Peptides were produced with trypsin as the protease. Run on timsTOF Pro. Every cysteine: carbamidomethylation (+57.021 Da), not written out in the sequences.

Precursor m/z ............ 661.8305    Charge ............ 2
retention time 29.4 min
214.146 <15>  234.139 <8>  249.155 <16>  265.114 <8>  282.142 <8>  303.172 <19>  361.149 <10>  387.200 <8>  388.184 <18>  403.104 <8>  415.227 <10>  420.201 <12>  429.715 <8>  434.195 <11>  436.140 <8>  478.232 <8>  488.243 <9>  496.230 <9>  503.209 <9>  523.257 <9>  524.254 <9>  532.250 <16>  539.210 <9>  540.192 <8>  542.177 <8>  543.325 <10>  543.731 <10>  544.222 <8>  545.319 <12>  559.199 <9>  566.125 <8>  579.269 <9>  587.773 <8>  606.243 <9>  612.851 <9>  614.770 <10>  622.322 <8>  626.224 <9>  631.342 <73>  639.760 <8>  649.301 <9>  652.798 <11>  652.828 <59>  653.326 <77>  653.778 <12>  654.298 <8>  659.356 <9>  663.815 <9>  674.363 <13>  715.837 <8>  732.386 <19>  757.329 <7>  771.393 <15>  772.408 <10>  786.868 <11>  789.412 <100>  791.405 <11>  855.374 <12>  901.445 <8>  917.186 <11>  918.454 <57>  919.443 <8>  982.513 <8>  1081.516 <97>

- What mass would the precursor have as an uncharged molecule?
  Taking the proton mass 1.00728 off the m/z and then multiplying by 2 gives 1321.646 Da.

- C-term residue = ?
  R, arginine.

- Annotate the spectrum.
  303.172,y2
387.200,b3-H2O
388.184,b3-NH3
532.250,y9-H2O 2+
631.342,y5
652.828,parent-H2O 2+
653.326,parent-NH3 2+
732.386,y6
771.393,y7-H2O
789.412,y7
918.454,y8
1081.516,y9

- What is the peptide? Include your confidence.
  QIYEGTSQIQR (near certain)

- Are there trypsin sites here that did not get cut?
  Zero.

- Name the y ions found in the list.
  y2, y5, y6, y7, y8 and y9.

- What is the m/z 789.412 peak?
  The ion y7 accounts for m/z 789.412: the last 7 residues (GTSQIQR), charge 1+.

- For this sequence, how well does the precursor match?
  m/z calculated: 661.8386. Resulting error: -12.2 ppm.